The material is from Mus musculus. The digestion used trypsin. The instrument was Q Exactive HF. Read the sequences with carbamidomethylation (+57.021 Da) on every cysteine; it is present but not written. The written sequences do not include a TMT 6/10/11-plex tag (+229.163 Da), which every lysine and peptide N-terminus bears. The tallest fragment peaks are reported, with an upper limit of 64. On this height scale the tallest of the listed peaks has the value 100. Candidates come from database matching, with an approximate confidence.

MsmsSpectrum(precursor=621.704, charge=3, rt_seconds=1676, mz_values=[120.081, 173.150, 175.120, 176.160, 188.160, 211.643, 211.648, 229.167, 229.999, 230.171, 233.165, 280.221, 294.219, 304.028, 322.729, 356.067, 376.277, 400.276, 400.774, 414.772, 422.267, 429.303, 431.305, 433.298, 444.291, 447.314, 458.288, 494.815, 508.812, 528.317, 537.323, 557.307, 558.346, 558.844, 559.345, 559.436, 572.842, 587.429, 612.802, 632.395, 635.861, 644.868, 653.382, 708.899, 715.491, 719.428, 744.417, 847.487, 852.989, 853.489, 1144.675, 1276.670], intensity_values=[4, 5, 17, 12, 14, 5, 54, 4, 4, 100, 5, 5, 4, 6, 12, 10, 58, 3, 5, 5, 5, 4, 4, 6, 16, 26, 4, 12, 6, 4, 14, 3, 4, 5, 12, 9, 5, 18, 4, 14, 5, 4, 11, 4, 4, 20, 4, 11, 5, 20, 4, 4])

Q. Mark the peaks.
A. 376.277 = y1; 447.314 = y2; 632.395 = y4; 719.428 = y5; 847.487 = y7; 1276.670 = y12; 587.429 = b1; 294.219 = b1++; 322.729 = b2++; 414.772 = b4++; 458.288 = b5++; 508.812 = b6++; 537.323 = b7++; 1144.675 = b8; 572.842 = b8++; 644.868 = b10++; 708.899 = b11++; 744.417 = b12++; 429.303 = y2-H2O; 558.346 = y3-NH3; 528.317 = b7-H2O++; 635.861 = b10-H2O++; 559.436 = a1; 230.171 = whole tag

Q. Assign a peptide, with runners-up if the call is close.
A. KGPSSTGASGQAK (prob. 99%)

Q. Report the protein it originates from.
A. SAFB-like transcription modulator (Sltm, Q8CH25), residues 340 to 352.

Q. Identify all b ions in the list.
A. b1, b2, b4, b5, b6, b7, b8, b10, b11 and b12.

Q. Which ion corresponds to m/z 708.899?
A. Ion b11++ is the peak at m/z 708.899: the first 11 residues (KGPSSTGASGQ), charge 2+.

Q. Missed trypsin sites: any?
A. 1: after K1.